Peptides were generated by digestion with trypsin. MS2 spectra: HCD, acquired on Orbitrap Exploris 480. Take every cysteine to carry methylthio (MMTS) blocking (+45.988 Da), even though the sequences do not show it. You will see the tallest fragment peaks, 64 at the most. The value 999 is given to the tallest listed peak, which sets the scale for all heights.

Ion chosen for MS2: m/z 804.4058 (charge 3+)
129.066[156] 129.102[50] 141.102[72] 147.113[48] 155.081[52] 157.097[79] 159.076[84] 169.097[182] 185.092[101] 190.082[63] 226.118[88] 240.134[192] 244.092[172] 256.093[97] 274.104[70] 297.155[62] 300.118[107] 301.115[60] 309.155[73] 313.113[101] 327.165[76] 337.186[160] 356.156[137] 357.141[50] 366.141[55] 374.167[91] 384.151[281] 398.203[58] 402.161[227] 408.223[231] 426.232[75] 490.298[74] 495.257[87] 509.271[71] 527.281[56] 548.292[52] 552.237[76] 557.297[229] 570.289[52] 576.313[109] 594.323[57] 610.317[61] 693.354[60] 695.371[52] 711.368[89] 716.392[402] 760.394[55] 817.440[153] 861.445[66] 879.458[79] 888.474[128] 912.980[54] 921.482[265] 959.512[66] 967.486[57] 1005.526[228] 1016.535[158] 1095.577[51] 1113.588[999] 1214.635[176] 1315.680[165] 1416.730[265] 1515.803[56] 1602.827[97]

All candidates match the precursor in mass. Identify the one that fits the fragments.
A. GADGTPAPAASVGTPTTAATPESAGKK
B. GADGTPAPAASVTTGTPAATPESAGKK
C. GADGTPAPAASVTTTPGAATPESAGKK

C = GADGTPAPAASVTTTPGAATPESAGKK.

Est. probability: 99%
Labelled peaks:
b2 129.066
y1-H2O 129.102
int. PA-CO 141.102
y1 147.113
int. PG 155.081
int. GT 159.076
int. PA 169.097
int. PGA 226.118
int. APA 240.134
b3 244.092
int. DGT-H2O 256.093
int. DGT 274.104
int. PGAA 297.155
b4 301.115
int. GTPA 327.165
int. PAPA 337.186
a5 374.167
b5-H2O 384.151
int. PGAAT 398.203
b5 402.161
int. PAPAA 408.223
int. PAASV 426.232
y5 490.298
int. PAPAAS 495.257
int. PAASVT 527.281
y12-H2O^2 548.292
b7-H2O 552.237
y12^2 557.297
int. PESAGK 570.289
y7 716.392
y8 817.440
y9 888.474
y20^2 921.482
y10 959.512
y22^2 1005.526
y11 1016.535
y12-H2O 1095.577
y12 1113.588
y13 1214.635
y14 1315.680
y15 1416.730
y16 1515.803
y17 1602.827